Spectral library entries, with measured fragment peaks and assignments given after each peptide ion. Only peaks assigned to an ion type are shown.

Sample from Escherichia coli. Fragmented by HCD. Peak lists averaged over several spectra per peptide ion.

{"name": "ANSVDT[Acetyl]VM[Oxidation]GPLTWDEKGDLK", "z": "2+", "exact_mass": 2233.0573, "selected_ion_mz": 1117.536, "peakList": [[186.087, 329, "b2"], [255.109, 340, "b3-H2O"], [260.197, 999, "y2"], [273.119, 497, "b3"], [354.177, 250, "b4-H2O"], [432.244, 653, "y4"], [560.340, 501, "y5"], [689.383, 896, "y6"], [804.409, 479, "y7"], [990.487, 341, "y8"], [1091.536, 359, "y9"], [1301.671, 417, "y11"], [1358.694, 593, "y12"], [1441.729, 838, "y13-CH4SO"], [1540.795, 299, "y14-CH4SO"]]}
P(correct): 99%